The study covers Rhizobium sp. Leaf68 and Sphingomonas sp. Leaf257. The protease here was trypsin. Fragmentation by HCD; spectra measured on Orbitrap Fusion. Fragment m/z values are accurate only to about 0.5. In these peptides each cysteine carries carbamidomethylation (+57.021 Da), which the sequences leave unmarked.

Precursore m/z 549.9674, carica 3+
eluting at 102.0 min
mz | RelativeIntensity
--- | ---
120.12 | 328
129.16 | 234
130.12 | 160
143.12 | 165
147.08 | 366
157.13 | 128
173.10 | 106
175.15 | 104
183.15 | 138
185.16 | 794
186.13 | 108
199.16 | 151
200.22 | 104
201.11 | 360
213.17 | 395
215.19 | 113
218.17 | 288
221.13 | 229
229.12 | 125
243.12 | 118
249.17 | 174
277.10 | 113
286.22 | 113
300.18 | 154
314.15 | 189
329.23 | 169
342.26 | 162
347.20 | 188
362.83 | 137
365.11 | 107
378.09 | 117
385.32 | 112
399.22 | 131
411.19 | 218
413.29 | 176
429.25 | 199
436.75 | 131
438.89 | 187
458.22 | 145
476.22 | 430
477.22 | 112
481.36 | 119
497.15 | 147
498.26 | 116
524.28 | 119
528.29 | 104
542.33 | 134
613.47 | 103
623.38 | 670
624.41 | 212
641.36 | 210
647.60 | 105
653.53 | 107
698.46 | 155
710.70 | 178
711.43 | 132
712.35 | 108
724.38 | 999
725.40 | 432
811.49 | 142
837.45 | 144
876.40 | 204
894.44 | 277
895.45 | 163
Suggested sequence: VLEALDLGLTFEEAK
Match probability: 99%
Other contenders: none
Mass error: +2.2 ppm
Cleavages seen: 12 of 14
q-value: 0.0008
Source protein: 3-isopropylmalate dehydrogenase (leuB, A0ABU5LU87)
Stretches of unproven order: V1-L2, L5-D6
Fragment assignments: 120.12 = imm(F), 147.08 = y1, 185.16 = a2, 201.11 = y2-NH3, 213.17 = b2, 218.17 = y2, 329.23 = y3-H2O, 342.26 = b3, 347.20 = y3, 362.83 = y6^2, 413.29 = b4, 458.22 = y4-H2O, 476.22 = y4, 477.22 = y4 13C, 623.38 = y5, 624.41 = y5 13C, 641.36 = b6, 724.38 = y6, 725.40 = y6 13C, 811.49 = b8, 837.45 = y7, 894.44 = y8, 895.45 = y8 13C